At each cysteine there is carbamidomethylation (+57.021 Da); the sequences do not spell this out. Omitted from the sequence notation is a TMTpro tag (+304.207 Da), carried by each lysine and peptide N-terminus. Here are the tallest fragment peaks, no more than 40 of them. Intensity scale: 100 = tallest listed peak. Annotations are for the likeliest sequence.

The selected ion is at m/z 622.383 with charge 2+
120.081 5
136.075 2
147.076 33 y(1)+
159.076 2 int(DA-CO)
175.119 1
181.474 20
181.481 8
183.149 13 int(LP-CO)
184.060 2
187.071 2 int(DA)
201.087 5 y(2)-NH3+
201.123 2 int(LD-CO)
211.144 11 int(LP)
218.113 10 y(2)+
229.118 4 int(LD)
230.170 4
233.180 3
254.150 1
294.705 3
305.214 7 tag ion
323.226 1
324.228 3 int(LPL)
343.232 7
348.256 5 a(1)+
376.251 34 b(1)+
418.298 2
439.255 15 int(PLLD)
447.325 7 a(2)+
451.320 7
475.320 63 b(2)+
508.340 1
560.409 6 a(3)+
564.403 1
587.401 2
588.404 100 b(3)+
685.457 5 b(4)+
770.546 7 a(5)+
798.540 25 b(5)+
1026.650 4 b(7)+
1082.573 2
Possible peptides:
* AVLPLLDAQ | very high
Calculated mass: 1242.7508 Da
Intensity explained: 83%
Precursor neutral mass: 1242.751 Da
Termini: one end was not made by the enzyme
Order not shown by the fragments: L6-D7

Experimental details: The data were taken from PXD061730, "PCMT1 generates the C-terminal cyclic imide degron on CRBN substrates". Species in the dataset: Homo sapiens and Mus musculus. Recorded for this sample: run type: fraction series; material: hippocampus; tmt channels: wild type and Crbn knockout mice (4 each); fraction: 4. The protein sample was treated with trypsin for digestion. Instrument = Orbitrap Eclipse; fragmentation = HCD.